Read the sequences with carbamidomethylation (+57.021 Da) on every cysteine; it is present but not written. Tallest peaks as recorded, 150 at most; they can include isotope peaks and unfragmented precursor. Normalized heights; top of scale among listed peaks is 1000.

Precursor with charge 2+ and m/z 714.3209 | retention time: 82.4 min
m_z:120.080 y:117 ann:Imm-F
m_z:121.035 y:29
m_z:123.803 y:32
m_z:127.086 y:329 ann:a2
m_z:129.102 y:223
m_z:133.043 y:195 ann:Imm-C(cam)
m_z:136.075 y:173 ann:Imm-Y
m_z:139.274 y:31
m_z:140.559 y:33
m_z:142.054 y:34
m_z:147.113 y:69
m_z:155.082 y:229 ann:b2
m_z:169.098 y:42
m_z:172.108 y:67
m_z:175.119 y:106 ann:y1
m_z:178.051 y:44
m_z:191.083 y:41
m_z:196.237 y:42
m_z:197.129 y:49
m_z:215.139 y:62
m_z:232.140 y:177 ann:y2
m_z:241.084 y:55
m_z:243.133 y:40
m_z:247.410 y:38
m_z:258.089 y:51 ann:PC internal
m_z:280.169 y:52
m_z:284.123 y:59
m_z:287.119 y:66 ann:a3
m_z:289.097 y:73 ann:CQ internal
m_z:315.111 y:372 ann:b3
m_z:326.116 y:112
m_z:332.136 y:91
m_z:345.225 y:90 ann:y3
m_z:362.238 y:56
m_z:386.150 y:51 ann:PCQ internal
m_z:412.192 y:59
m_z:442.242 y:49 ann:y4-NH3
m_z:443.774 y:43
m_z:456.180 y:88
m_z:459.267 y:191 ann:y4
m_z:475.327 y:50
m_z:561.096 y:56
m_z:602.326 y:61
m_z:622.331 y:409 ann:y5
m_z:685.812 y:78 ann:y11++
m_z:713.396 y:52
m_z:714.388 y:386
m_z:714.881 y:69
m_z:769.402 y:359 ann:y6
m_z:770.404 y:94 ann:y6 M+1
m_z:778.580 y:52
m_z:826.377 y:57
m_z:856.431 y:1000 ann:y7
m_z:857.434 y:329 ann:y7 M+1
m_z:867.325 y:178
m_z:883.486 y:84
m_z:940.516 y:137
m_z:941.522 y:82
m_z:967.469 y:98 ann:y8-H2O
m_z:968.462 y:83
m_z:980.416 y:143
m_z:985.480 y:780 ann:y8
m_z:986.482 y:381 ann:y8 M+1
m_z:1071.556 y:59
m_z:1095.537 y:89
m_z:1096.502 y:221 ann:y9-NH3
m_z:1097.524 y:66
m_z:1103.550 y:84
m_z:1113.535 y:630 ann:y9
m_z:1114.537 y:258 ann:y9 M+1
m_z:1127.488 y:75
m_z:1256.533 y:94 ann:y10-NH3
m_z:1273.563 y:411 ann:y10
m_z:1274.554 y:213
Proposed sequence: GPCQESFYNLGR - firm, 99%
Modified residues: only the fixed ones
Molecular formula: C61H90N18O20S
Explained intensity: 68%
Backbone bonds with an ion: 11 of 11
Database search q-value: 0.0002
Precursor neutral mass: 1426.627 Da

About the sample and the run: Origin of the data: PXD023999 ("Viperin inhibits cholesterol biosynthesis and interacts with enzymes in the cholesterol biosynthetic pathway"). Species: Homo sapiens. The study asks how the antiviral protein viperin affects cholesterol biosynthesis and which proteins it binds. FLAG-tagged viperin or empty vector was expressed in HEK293T cells, and anti-FLAG immunoprecipitates were analysed by label-free proteomics in triplicate to define the viperin interactome. Experimental condition: strain: HEK293T; material: cells; genotype: 3x-FLAG-viperin overexpression; treatment: anti-FLAG pull-down; extract: anti-FLAG immunoprecipitation. Digestion enzyme: trypsin. Acquisition details: instrument Orbitrap Fusion, fragmentation HCD.